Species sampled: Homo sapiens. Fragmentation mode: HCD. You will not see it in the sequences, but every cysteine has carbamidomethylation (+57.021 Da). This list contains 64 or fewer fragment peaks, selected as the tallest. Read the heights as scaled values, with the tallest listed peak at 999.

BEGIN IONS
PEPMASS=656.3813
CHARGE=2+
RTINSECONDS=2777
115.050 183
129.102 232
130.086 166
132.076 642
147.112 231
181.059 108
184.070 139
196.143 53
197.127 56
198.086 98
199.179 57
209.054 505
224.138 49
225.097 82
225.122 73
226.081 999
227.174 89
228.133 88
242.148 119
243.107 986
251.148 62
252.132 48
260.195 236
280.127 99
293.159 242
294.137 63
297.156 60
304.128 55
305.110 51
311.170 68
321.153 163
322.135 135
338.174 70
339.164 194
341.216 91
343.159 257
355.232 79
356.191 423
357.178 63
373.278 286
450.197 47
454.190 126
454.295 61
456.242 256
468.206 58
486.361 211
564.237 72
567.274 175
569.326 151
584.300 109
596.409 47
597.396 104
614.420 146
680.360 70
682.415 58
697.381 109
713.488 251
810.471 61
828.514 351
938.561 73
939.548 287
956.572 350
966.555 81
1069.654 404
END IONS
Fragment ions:
- y1 +K, 147.11
- y2 +L, 260.20
- y3 +L, 373.28
- y4 +I, 486.36
- y5 +Q, 614.42
- y6 +V, 713.49
- y7 +D, 828.51
- y8 +Q, 956.57
- y9 +L, 1069.65
- b2 +NQ, 243.11
- b3 +L, 356.19
- y1-H2O, 129.10
- y1-NH3, 130.09
- y5-NH3, 597.40
- y8-H2O, 938.56
- y8-NH3, 939.55
- b2-H2O, 225.10
- b2-NH3, 226.08
- b3-NH3, 339.16
- internal IL-CO, 199.18
- internal IL, 227.17
- internal VQ, 228.13
- internal QL, 242.15
- internal VQI, 341.22
- internal QDV, 343.16
- internal QIL, 355.23
- internal LQDV, 456.24
Best match: NQLQDVQILLK
Est. probability: 99%
Elemental formula: C58H102N16O18; Error: -5.9 ppm; Bond coverage: 9 of 10; Stretches of unproven order: N1-Q2